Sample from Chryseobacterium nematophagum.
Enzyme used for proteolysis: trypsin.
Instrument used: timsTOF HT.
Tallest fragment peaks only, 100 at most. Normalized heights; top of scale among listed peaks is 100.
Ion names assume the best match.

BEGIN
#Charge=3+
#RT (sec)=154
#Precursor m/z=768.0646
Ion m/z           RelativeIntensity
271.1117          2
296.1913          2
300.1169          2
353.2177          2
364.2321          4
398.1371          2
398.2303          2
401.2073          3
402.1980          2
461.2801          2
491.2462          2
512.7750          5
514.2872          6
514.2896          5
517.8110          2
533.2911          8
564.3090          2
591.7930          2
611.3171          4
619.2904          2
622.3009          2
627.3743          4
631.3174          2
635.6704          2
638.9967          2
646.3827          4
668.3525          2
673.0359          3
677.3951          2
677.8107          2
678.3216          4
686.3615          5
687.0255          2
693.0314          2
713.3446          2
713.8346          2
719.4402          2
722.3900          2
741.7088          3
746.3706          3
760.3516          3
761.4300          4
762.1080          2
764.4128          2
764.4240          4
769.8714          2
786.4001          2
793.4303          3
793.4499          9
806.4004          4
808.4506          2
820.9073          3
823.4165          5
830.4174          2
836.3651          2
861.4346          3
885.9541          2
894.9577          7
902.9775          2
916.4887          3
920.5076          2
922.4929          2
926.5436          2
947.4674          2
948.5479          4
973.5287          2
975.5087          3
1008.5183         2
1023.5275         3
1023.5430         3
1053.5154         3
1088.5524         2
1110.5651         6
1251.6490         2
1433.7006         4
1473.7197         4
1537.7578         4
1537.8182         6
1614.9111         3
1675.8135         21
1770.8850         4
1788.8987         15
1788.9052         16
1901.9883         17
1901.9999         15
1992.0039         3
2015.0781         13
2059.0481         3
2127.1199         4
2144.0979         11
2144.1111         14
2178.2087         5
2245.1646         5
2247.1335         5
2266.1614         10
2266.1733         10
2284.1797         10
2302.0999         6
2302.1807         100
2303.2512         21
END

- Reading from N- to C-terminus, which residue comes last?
  K, lysine.

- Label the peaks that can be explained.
  533.2911 y4
646.3827 y5 +L
793.4499 y6 +F
922.4929 y7 +E
1023.5430 y8 +T
1110.5651 y9 +S
677.8107 y11(2+) +ED
713.3446 y12(2+) +A
769.8714 y13(2+) +I
1675.8135 y14 +H
1788.8987 y15 +L
894.9577 y15(2+)
1901.9883 y16 +I
2015.0781 y17 +I
2144.1111 y18 +E
2245.1646 y19 +T
401.2073 b4
514.2872 b5 +I
627.3743 b6 +L
764.4240 b7 +H
948.5479 b9 +IA
1770.8850 y15-18
885.9541 y15-18(2+)
2127.1199 y18-17
631.3174 b12-18(2+)
746.3706 b14-18(2+)
2302.1807 precursor
364.2321 int(ILH)

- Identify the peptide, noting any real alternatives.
  GTEIILHIAEDSTEFLEEKK
Confidence in the match: high, 99%

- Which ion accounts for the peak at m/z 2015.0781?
  The peak at m/z 2015.0781 comes from y17, that is, the last 17 residues (IILHIAEDSTEFLEEKK), charge 1+.